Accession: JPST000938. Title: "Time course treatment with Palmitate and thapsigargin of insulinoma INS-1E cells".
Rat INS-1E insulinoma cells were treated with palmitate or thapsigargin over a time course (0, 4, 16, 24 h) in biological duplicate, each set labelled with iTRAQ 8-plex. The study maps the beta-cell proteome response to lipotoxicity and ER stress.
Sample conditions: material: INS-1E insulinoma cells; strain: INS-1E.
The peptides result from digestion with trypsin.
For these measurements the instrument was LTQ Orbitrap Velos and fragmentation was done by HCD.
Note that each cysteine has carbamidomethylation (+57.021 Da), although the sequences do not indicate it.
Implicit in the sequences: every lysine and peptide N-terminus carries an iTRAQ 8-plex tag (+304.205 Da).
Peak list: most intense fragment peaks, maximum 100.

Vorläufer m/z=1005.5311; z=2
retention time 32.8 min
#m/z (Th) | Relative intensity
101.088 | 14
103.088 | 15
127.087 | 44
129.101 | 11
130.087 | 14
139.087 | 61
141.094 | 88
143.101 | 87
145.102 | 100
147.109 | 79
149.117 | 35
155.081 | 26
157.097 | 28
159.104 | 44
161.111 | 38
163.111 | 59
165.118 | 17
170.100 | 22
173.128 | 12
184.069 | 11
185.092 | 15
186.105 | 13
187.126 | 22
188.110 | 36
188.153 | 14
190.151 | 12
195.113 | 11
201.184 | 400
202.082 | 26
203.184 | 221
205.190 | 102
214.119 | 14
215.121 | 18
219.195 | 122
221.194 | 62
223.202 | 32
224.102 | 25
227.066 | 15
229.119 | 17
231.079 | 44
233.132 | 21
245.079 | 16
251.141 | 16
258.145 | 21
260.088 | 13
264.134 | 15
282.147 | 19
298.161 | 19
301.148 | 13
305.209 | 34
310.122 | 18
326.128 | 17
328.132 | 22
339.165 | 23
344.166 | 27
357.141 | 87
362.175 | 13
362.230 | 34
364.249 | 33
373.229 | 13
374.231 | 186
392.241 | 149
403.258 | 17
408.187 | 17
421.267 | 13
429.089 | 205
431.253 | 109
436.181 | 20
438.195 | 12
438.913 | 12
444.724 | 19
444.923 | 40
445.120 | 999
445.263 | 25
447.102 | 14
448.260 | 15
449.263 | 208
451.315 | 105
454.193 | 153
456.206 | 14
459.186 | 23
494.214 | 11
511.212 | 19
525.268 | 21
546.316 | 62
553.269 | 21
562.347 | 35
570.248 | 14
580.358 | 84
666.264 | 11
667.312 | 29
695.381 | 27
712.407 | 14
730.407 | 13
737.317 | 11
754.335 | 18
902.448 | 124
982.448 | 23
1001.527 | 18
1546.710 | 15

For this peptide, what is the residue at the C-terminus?
Lysine (K).

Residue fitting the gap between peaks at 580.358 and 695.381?
Between the peaks lies a gap of 115.023, matching aspartate (D), for which the residue mass is 115.027.

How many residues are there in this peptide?
14 residues long.

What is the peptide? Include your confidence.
{"SGPPSGDVNSLDEK": 0.99}

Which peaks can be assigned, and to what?
451.315 = y1+, 580.358 = y2+, 695.381 = y3+, 392.241 = b1+, 449.263 = b2+, 546.316 = b3+, 730.407 = b5+, 902.448 = b7+, 562.347 = y2-H2O+, 431.253 = b2-H2O+, 364.249 = a1+, 421.267 = a2+, 305.209 = intact tag

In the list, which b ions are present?
b1, b2, b3, b5 and b7.

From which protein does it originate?
A-kinase anchor protein 13 (Akap13, F1M3G7, Rattus norvegicus), residues 122 to 135.

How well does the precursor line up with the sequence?
Compared with the calculated m/z (1005.5336), the error amounts to -2.5 ppm.